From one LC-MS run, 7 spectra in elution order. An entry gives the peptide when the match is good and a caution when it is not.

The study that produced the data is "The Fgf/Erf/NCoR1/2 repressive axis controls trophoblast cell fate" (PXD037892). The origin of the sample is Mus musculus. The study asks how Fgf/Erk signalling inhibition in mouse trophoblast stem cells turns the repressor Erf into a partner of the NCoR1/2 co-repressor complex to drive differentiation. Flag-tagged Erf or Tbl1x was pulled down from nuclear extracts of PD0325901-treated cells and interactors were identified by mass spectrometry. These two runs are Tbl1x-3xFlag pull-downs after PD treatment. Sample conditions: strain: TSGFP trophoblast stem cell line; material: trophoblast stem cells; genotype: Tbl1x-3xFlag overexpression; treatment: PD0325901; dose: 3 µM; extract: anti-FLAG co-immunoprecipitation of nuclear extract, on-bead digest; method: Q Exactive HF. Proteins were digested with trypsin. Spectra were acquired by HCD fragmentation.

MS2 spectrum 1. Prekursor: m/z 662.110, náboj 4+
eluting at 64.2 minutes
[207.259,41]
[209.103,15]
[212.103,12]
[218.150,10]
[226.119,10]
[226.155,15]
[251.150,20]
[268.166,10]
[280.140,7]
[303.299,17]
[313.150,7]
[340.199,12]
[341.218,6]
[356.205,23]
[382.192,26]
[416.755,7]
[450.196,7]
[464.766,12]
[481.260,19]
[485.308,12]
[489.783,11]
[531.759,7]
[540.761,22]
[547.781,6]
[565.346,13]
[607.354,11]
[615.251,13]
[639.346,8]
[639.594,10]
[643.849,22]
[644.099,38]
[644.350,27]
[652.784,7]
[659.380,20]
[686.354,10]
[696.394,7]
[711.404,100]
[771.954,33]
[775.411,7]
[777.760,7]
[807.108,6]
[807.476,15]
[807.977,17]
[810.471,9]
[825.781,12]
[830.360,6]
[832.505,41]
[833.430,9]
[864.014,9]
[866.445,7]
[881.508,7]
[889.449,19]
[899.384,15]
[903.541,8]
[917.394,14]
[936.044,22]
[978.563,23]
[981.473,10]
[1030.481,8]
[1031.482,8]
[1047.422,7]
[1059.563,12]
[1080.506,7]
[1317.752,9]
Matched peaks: 218.150 y2 +AK, 485.308 y5 +GPI, 711.404 y7 +PE, 356.205 y7^2, 810.471 y8 +V, 881.508 y9 +A, 978.563 y10 +P, 489.783 y10^2, 1317.752 y13 +PNK, 659.380 y13^2, 771.954 y15^2 +PK, 807.476 y16^2 +A, 864.014 y17^2 +L, 936.044 y19^2 +GS, 777.760 y24^3, 825.781 y26^3 +GS, 643.849 y27^4 +P, 226.119 b3 +APG, 313.150 b4 +S, 830.360 b10, 917.394 b11 +S, 1030.481 b12 +L, 833.430 b18^2, 899.384 b11-H2O, 212.103 internal-PN, 226.155 internal-PK, 268.166 internal-PAV, 340.199 internal-KPN, 565.346 internal-PKPNK, 607.354 internal-PNKPAV, 644.099 y27^4+i, 644.350 y27^4+2i, 807.977 y16^2+i, 1031.482 b12+i
Candidate: APGSSGTSQGSLAPKPNKPAVPEGPIAK via the M+2 peak
Est. probability: 99%
Other possibilities: none close

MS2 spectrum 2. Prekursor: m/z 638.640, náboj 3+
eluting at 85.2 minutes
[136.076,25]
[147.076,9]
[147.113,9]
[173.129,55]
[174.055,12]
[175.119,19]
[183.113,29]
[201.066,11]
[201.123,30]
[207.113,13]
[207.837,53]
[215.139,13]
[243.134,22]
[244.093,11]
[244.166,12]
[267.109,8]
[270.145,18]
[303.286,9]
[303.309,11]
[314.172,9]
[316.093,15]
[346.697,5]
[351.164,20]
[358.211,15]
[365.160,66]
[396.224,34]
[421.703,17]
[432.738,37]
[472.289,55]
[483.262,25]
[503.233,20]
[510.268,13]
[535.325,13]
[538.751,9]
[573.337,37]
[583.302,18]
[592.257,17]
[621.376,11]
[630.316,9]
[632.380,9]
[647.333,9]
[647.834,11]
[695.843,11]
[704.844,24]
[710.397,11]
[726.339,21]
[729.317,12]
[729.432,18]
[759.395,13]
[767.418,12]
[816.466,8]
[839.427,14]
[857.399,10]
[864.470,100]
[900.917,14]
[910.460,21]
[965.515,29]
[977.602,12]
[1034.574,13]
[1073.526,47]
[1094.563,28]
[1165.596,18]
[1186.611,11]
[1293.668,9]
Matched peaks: 175.119 y1 +R, 472.289 y4 +PSL, 573.337 y5 +T, 710.397 y6 +H, 767.418 y7 +G, 864.470 y8 +P, 432.738 y8^2, 965.515 y9 +T, 483.262 y9^2, 1094.563 y10 +E, 1165.596 y11 +A, 583.302 y11^2, 1293.668 y12 +Q, 647.333 y12^2, 704.844 y13^2 +D, 857.399 y15^2 +SW(+31.99), 900.917 y16^2 +S, 201.123 b2 +LS, 358.211 y3-NH3, 346.697 y6-H2O^2, 695.843 y13-H2O^2, 183.113 b2-H2O, 270.145 b3-H2O, 173.129 a2, 244.093 internal-DQ, 647.834 y12^2+i
Candidate: LSSW(+31.99)DQAETPGHTPSLR
Est. probability: 90%
Other possibilities: none close

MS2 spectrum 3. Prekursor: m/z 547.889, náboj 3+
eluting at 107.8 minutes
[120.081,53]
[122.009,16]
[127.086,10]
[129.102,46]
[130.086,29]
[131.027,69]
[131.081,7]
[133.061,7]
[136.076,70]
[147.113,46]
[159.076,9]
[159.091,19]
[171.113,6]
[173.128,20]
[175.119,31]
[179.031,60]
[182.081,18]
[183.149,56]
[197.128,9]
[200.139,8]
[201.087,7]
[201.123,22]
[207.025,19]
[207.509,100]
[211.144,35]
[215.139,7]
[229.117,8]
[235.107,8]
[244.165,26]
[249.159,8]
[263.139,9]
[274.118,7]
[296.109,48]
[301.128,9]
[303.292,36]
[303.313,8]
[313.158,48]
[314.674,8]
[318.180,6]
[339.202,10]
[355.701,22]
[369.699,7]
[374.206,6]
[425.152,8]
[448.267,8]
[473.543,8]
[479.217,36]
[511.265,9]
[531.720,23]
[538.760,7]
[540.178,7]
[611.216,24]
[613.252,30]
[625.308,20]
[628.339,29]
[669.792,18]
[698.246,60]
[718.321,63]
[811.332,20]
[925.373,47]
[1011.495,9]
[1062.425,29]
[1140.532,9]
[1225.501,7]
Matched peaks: 147.113 y1 +K, 296.109 y2 +C(+45.99), 425.152 y3 +E, 540.178 y4 +D, 611.216 y5 +A, 698.246 y6 +S, 811.332 y7 +L, 925.373 y8 +N, 1062.425 y9 +H, 531.720 y9^2, 1225.501 y10 +Y, 613.252 y10^2, 669.792 y11^2 +L, 718.321 y12^2 +P, 479.217 y12^3, 207.025 b2 +GC(+45.99), 129.102 y1-H2O, 130.086 y1-NH3, 179.031 a2, 131.081 internal-SA-CO, 159.076 internal-SA, 173.128 internal-LS-CO, 183.149 internal-PL-CO, 201.123 internal-LS, 211.144 internal-PL, 301.128 internal-YH, 374.206 internal-PLY, 511.265 internal-PLYH, 625.308 internal-PLYHN, 136.076 imm Y
Candidate: GC(+45.99)PLYHNLSADEC(+45.99)K
Est. probability: 99%
Other possibilities: none close

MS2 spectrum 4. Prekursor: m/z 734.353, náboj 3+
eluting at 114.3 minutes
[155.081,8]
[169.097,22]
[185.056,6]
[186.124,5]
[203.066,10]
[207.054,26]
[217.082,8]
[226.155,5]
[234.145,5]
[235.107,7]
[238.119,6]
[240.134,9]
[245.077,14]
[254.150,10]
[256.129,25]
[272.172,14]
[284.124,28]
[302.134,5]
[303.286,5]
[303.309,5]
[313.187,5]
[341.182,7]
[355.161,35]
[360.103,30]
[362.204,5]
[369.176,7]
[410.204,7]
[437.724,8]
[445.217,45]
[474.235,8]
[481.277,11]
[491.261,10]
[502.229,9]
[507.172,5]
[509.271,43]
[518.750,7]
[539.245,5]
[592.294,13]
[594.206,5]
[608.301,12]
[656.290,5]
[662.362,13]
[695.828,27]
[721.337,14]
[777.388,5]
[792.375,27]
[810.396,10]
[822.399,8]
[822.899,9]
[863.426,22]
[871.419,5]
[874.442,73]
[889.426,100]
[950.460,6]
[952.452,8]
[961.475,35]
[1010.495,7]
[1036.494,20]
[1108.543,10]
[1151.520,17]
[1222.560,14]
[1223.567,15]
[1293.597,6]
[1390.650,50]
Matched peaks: 234.145 y2 +SK, 362.204 y3 +Q, 592.294 y5 +TE, 721.337 y6 +E, 792.375 y7 +A, 889.426 y8 +P, 445.217 y8^2, 1036.494 y9 +F, 518.750 y9^2, 1151.520 y10 +D, 1222.560 y11 +A, 1293.597 y12 +A, 1390.650 y13 +P, 695.828 y13^2, 822.399 y16^2 +PGV, 203.066 b2 +DS, 302.134 b3 +V, 810.396 b9, 871.419 y8-H2O, 185.056 b2-H2O, 284.124 b3-H2O, 539.245 b6-H2O, 155.081 internal-PG, 169.097 internal-PA, 238.119 internal-PAS-H2O, 240.134 internal-PAA, 254.150 internal-PGV, 256.129 internal-PAS, 341.182 internal-SPGV, 355.161 internal-PAAD, 410.204 internal-PASPG, 502.229 internal-PAADF, 509.271 internal-PASPGV, 656.290 internal-PAETEQ, 822.899 y16^2+i, 1223.567 y11+i
Candidate: DSVPASPGVPAADFPAETEQSK via the M+1 peak
Est. probability: 90%
Other possibilities: none close

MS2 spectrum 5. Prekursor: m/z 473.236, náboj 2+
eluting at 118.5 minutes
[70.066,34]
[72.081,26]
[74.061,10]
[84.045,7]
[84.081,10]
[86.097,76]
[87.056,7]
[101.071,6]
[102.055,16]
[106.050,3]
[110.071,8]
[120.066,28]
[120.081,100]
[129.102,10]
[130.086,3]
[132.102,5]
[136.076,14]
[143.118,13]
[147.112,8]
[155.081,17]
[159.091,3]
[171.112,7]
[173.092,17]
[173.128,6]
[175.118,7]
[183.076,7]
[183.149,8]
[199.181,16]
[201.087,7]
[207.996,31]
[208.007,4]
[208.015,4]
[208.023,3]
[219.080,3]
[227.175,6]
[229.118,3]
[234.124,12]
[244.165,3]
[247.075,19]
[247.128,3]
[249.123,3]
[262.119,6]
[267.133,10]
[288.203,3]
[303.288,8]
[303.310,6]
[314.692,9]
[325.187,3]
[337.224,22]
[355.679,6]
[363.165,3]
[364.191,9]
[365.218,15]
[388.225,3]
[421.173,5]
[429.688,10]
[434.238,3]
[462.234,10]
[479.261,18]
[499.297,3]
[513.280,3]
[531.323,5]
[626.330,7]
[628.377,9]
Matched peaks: 120.066 y1 +T, 267.133 y2 +F, 201.087 b2 +EA, 249.123 y2-H2O, 363.165 y3-H2O, 183.076 b2-H2O, 102.055 a1, 173.092 a2, 155.081 internal-PG, 234.124 internal-NF-CO, 262.119 internal-NF, 325.187 internal-PIN, 365.218 internal-PGPI, 479.261 internal-PGPIN, 626.330 internal-PGPINF, 70.066 imm P, 74.061 imm T, 84.045 imm E-H2O, 86.097 imm L/I, 87.056 imm N, 120.081 imm F
Candidate: EAPGPINFT
Est. probability: 30%
Other possibilities: something else 70%

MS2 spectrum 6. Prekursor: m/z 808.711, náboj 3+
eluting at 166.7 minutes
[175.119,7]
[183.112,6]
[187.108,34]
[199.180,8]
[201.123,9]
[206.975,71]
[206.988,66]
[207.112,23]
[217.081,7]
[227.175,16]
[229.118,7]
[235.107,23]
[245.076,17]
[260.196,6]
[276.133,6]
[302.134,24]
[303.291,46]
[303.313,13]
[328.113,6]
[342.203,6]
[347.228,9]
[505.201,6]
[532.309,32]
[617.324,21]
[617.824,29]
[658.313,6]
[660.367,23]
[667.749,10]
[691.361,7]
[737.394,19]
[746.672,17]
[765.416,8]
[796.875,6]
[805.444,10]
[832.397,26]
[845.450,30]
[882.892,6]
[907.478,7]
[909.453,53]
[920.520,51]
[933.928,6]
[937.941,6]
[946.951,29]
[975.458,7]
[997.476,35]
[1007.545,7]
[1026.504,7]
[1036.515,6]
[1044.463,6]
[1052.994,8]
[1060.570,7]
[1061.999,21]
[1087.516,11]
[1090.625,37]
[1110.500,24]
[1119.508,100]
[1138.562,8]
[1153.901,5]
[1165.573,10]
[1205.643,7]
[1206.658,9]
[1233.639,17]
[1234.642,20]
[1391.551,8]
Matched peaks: 260.196 y2 +LK, 347.228 y3 +S, 532.309 y5 +GQ, 660.367 y6 +Q, 920.520 y8 +IF, 1090.625 y10 +GI, 796.875 y14^2, 832.397 y15^2 +A, 946.951 y17^2 +TQ, 997.476 y18^2 +T, 1061.999 y19^2 +E, 1119.508 y20^2 +D, 746.672 y20^3, 187.108 b2 +SV, 302.134 b3 +D, 937.941 y17-H2O^2, 1052.994 y19-H2O^2, 1110.500 y20-H2O^2, 183.112 internal-SL-H2O, 199.180 internal-II-CO, 201.123 internal-SL, 217.081 internal-DE-CO, 227.175 internal-II, 245.076 internal-DE, 276.133 internal-FQ
Candidate: SVDETTQAMAFDGIIFQGQSLK plus a potassium ion in place of a proton (+37.956 Da), site not determined
Est. probability: 90%
Other possibilities: none close

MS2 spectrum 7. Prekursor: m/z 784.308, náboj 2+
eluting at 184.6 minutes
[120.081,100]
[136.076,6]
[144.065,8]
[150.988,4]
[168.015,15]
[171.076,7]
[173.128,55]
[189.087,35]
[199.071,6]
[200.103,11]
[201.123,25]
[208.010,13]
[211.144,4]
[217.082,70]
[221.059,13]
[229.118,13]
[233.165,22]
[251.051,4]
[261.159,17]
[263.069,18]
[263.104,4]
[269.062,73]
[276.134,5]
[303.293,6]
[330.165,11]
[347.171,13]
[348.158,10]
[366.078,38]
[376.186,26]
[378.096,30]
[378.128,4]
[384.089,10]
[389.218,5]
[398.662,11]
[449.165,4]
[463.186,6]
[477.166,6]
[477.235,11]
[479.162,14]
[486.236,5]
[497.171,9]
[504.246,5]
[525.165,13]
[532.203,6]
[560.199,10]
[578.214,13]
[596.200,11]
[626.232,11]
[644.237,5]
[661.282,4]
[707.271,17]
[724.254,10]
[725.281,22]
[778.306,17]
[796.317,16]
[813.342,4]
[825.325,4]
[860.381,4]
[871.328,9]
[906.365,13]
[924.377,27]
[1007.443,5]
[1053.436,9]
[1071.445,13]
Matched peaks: 168.015 y1 +C(+45.99), 269.062 y2 +T, 384.089 y3 +D, 497.171 y4 +L, 644.237 y5 +F, 201.123 b2 +TV, 348.158 b3 +M(+15.99), 463.186 b4 +D, 578.214 b5 +D, 725.281 b6 +F, 796.317 b7 +A, 924.377 b8 +Q, 1071.445 b9 +F, 251.051 y2-H2O, 366.078 y3-H2O, 479.162 y4-H2O, 626.232 y5-H2O, 825.325 y7-H2O, 560.199 b5-H2O, 661.282 b6-CH4SO, 707.271 b6-H2O, 778.306 b7-H2O, 860.381 b8-CH4SO, 906.365 b8-H2O, 1007.443 b9-CH4SO, 1053.436 b9-H2O, 173.128 a2, 189.087 internal-DT-CO, 199.071 internal-DT-H2O, 200.103 internal-AQ, 217.082 internal-DT, 229.118 internal-LD, 233.165 internal-FL-CO, 261.159 internal-FL, 263.069 internal-M(+15.99)D, 263.104 internal-DF, 276.134 internal-QF, 330.165 internal-LDT, 347.171 internal-FAQ, 376.186 internal-FLD, 378.096 internal-M(+15.99)DD, 378.128 internal-DDF, 389.218 internal-QFL, 449.165 internal-DDFA, 477.166 internal-VM(+15.99)DD, 477.235 internal-FLDT, 504.246 internal-QFLD, 525.165 internal-M(+15.99)DDF, 120.081 imm F
Candidate: TVM(+15.99)DDFAQFLDTC(+45.99)
Est. probability: 99%
Other possibilities: none close